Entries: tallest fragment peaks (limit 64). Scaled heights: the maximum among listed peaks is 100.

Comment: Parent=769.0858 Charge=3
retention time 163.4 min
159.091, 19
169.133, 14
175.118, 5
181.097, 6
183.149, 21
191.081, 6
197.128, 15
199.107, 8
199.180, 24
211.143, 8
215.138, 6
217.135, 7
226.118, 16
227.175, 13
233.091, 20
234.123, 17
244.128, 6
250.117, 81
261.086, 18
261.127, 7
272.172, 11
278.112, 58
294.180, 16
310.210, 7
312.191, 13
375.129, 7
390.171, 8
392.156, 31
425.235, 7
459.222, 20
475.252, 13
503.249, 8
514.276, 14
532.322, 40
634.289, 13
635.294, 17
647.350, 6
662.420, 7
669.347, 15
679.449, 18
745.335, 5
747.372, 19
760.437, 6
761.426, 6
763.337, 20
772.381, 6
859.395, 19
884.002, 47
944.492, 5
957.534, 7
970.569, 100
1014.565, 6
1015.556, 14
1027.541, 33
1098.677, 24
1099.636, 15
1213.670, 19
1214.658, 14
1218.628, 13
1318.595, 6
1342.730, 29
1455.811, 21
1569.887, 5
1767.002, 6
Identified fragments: [(175.118, "y1"), (181.097, "PT-H2O internal"), (183.149, "PI-CO internal"), (197.128, "TL-H2O internal"), (199.107, "PT internal"), (199.180, "LL-CO internal"), (211.143, "PI internal"), (215.138, "TL internal"), (227.175, "LL internal"), (244.128, "DK internal"), (250.117, "a2"), (261.086, "b2-NH3"), (272.172, "y2"), (278.112, "b2"), (294.180, "PTL-H2O internal"), (312.191, "PTL internal"), (375.129, "b3-NH3"), (392.156, "b3"), (532.322, "y4"), (647.350, "y5"), (669.347, "PTLLED internal"), (760.437, "y6"), (884.002, "y15++"), (957.534, "y16++"), (970.569, "y8"), (1014.565, "y17++"), (1098.677, "y9"), (1342.730, "y11"), (1455.811, "y12"), (1767.002, "y15")]
Likeliest peptide: NYNFPTLLEDKPILDFLPR
Assignment confidence: 90%
Modifications: none
Formula: C109H165N25O30
Calculated mass: 2304.2154 Da
Precursor error: +8.7 ppm

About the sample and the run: organism=Saccharomyces cerevisiae. The enzyme used for digestion was trypsin. The mass spectrometer used for acquisition was Q Exactive.